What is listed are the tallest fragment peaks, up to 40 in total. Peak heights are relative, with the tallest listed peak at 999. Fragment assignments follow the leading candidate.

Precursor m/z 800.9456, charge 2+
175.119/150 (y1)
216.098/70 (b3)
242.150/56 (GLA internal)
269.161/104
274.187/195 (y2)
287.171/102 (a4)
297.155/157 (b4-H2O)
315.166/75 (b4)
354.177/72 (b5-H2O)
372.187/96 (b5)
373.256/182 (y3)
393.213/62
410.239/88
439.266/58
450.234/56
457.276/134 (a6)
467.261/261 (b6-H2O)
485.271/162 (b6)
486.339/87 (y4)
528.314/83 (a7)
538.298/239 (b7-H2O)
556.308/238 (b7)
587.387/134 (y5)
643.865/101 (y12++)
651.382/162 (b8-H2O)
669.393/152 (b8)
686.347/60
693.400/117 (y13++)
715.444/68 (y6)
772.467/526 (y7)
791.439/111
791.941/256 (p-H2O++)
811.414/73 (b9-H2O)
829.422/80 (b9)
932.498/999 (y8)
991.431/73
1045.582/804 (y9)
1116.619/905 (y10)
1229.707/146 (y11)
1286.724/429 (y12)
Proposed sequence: AGSVGLALC(+57.02)GQTLVVR, almost certain, 99%
Molecular formula: C68H121N21O21S
Explained intensity: 92%
Bonds covered: 13 of 15
Order not shown by the fragments: A1-S3

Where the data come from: The sample: run type: standard. The peptide ions were fragmented by HCD. The sample consists of synthetic peptides.